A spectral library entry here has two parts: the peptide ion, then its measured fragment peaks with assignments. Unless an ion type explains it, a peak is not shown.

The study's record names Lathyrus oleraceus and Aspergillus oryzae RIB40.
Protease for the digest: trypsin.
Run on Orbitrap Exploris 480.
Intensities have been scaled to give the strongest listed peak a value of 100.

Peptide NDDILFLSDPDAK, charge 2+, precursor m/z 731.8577
201.123|6 = y2-NH3+
202.082|8 = a2+
213.051|7 = b2-NH3+
213.088|6 = int. DP
218.150|22 = y2+
230.077|76 = b2+
261.160|7 = int. LF
284.124|6 = int. PDA
328.074|9 = b3-NH3+
345.104|100 = b3+
430.233|83 = y4+
441.161|9 = b4-NH3+
458.187|40 = b4+
545.257|13 = y5+
571.277|10 = b5+
632.289|39 = y6+
745.374|42 = y7+
892.441|84 = y8+
1005.525|70 = y9+
1118.614|12 = y10+
1233.634|9 = y11+
Posterior probability: 99%

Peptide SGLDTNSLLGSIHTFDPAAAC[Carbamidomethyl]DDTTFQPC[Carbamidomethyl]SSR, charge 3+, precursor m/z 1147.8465
240.134|7 = b3-H2O+
258.144|7 = b3+
349.182|6 = y3+
373.171|12 = b4+
474.217|6 = b5+
501.210|5 = int. HTFD
588.260|5 = b6+
606.267|100 = y5+
657.285|6 = y11++
658.273|5 = b7-NH3+
675.296|6 = b7+
734.326|27 = y6+
770.368|7 = b8-H2O+
771.361|7 = b8-NH3+
788.381|6 = b8+
881.393|23 = y7+
892.373|12 = y16++
901.463|5 = b9+
982.441|19 = y8+
1083.488|18 = y9+
1142.481|7 = y20++
1198.514|16 = y10+
1271.048|13 = y23++
1313.541|20 = y11+
1327.591|11 = y24++
1427.652|6 = y26++
1473.574|26 = y12+
1484.664|6 = y27++
1544.605|23 = y13+
1615.649|12 = y14+
1641.785|5 = b16-NH3+
1658.811|19 = b16+
1783.746|22 = y16+
Posterior probability: 99%

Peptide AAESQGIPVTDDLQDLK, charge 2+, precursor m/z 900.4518
143.082|7 = b2+
201.086|3 = int. AE
216.097|4 = int. SQ
260.197|2 = y2+
272.124|5 = b3+
273.119|5 = int. SQG
299.172|3 = int. QGI
359.156|3 = b4+
386.204|2 = int. SQGI
487.212|2 = b5+
503.283|3 = y4+
526.224|5 = b6-H2O+
527.214|3 = b6-NH3+
544.237|13 = b6+
616.369|5 = y5+
629.329|7 = a7+
639.312|6 = b7-H2O+
657.322|7 = b7+
731.398|4 = y6+
846.420|3 = y7+
947.472|8 = y8+
1125.580|4 = y10-H2O+
1143.589|100 = y10+
1256.672|4 = y11+
1313.696|12 = y12+
Posterior probability: 99%

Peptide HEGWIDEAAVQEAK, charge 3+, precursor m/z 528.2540
129.103|54 = y1-H2O+
130.085|32 = y1-NH3+
245.076|42 = int. DE
267.107|41 = b2+
475.246|47 = y4+
510.202|100 = b4+
574.321|87 = y5+
623.292|48 = b5+
645.358|77 = y6+
716.397|47 = y7+
738.314|71 = b6+
867.367|66 = b7+
Posterior probability: 99%